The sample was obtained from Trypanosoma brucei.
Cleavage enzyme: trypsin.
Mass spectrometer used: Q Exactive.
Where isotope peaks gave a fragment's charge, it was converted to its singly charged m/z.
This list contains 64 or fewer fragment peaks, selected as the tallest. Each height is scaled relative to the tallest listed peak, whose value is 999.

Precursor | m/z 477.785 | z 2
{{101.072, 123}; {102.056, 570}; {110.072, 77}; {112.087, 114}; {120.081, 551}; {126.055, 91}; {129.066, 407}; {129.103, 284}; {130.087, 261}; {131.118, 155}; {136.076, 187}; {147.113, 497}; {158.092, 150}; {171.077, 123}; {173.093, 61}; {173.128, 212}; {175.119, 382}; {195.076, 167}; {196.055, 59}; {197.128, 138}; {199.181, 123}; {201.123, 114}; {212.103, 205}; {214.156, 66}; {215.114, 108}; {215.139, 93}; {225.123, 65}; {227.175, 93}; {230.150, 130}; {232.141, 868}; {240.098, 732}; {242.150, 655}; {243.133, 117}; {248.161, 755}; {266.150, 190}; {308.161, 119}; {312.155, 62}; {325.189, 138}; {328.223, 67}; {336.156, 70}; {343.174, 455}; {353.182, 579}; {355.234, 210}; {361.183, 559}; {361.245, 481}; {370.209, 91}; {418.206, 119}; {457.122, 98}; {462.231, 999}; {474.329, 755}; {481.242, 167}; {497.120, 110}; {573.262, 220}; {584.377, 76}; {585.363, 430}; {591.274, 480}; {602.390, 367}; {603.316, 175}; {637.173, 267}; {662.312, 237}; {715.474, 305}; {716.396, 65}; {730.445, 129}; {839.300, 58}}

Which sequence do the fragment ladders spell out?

Neutral mass 953.555 Da (precursor m/z 477.785, 2+).

The y ions, taken from the C-terminus, build up from water plus a proton (19.018):
y1 147.113: +128.095 = K
y2 248.161: +101.048 = T
y3 361.245: +113.084 = L/I
y4 474.329: +113.084 = L/I
y5 602.390: +128.061 = Q
y6 715.474: +113.084 = L/I
What is left from the last y ion to MH+: 239.09 = an open gap

The b series goes from the N-terminus, and its starting value is a proton (1.007):
b(n) 240.098: +239.091 = an open gap
b(n) 353.182: +113.084 = L/I
b(n) 481.242: +128.060 = Q

Putting the steps together: [239.091]LQLLTK. This is not a full sequence. L is written for L/I.

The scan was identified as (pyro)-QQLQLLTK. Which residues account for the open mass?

Gap 239.091 -> (pyro)-QQ (239.091)
The whole peptide comes to 953.555 Da, against 953.555 measured.

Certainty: very high, 99%
Peak assignments:
| m/z | ion |
|---|---|
| 101.072 | immonium Q |
| 129.103 | y1-H2O |
| 130.087 | y1-NH3 |
| 147.113 | y1 |
| 212.103 | a2 |
| 230.150 | y2-H2O |
| 240.098 | b2 |
| 248.161 | y2 |
| 325.189 | a3 |
| 328.223 | internal LLT |
| 336.156 | b3-NH3 |
| 353.182 | b3 |
| 355.234 | internal LQL |
| 361.245 | y3 |
| 370.209 | internal QLQ |
| 474.329 | y4 |
| 481.242 | b4 |
| 584.377 | y5-H2O |
| 585.363 | y5-NH3 |
| 602.390 | y5 |
| 715.474 | y6 |